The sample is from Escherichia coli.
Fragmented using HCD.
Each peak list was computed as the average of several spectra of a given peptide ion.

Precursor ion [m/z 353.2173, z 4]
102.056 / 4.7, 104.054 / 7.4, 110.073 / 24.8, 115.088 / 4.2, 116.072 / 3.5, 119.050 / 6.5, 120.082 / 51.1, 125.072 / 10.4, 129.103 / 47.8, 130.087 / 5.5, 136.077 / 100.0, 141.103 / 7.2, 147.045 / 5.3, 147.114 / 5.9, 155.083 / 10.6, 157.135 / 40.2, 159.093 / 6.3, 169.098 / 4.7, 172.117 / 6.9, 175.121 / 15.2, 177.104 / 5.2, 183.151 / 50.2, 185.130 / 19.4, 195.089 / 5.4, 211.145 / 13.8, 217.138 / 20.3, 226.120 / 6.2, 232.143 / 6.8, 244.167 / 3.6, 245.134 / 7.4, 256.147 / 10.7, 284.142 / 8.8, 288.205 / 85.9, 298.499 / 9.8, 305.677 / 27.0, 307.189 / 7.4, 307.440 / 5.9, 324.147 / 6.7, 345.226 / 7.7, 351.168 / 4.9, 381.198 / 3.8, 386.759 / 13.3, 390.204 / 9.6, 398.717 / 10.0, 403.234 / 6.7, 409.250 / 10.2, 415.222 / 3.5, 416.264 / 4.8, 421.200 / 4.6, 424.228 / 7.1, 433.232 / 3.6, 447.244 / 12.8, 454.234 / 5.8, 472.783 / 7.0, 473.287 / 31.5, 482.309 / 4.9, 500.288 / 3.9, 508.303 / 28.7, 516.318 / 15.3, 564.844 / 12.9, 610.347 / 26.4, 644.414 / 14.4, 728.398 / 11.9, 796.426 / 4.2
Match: LAPIAGDKKLDIR (99%)
Modified residues: none
Explained intensity: 31%
Taxon: Escherichia coli
Explained peaks: 157.135 -> a2, 175.121 -> y1, 185.130 -> b2, 288.205 -> y2, 307.189 -> y11++++, 307.440 -> y11++++ iso1, 386.759 -> y6++, 403.234 -> y3, 409.250 -> y11+++, 454.234 -> PIAGD internal, 472.783 -> y8++, 508.303 -> y9++, 516.318 -> y4, 564.844 -> y10++, 644.414 -> y5